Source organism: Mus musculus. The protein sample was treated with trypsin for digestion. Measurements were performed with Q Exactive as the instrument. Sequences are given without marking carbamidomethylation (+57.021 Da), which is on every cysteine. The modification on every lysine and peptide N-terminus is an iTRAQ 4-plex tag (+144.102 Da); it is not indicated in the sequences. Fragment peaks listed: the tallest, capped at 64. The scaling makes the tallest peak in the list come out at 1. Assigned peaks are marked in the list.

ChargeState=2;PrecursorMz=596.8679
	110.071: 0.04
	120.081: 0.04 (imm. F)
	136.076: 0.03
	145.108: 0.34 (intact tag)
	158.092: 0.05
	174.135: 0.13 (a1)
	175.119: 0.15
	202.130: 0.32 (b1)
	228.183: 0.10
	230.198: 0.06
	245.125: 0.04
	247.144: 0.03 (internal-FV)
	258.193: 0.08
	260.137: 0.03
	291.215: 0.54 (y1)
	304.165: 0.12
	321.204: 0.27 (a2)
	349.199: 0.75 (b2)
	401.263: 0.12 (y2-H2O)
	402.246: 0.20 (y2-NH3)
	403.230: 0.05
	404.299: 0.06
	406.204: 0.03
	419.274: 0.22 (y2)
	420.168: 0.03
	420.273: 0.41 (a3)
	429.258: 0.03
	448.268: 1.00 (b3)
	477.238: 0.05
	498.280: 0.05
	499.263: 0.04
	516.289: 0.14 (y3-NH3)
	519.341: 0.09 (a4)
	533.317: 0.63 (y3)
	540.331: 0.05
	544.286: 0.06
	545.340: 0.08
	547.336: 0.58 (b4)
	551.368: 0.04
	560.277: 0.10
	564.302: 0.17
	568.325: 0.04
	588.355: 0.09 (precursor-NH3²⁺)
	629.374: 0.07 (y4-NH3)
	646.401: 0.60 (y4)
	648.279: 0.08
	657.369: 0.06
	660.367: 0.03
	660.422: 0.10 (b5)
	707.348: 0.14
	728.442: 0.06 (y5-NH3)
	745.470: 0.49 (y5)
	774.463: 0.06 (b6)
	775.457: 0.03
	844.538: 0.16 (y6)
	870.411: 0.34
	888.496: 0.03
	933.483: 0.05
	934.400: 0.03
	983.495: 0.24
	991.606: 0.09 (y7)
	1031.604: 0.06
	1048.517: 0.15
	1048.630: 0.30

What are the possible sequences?
- GFVVINQK: 0.99